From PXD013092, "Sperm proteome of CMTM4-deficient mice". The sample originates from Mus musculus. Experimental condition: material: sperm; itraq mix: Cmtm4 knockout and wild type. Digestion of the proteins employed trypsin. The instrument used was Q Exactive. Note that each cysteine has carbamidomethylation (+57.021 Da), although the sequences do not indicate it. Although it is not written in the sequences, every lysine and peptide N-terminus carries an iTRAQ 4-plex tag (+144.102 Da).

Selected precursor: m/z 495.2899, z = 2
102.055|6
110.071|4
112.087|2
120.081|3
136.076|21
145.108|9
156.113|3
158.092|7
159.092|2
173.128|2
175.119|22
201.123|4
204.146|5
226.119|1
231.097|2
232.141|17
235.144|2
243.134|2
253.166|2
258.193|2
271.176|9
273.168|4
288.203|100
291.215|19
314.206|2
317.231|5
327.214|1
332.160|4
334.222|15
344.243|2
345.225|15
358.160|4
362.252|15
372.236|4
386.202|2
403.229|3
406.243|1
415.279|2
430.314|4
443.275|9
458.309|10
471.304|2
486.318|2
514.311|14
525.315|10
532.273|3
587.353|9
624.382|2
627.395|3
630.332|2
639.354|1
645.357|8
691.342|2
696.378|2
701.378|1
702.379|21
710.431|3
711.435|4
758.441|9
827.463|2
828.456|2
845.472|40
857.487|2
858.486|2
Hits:
#1 SILEDLR, probability 80%
#2 SLLEDIR, probability 15%
Observed mass: 988.565 Da
Peak annotations for the leading candidate: y1 (175.119); y2 (288.203); y3 (403.229); y4 (532.273); y5 (645.357); y6 (758.441); b1 (232.141); b2 (345.225); b3 (458.309); b4 (587.353); b5 (702.379); y1-NH3 (158.092); y2-NH3 (271.176); y3-NH3 (386.202); b2-H2O (327.214); a1 (204.146); a2 (317.231); a3 (430.314); internal LE (243.134); internal LED (358.160); immonium E (102.055); immonium R-NH3 (112.087); tag ion (145.108)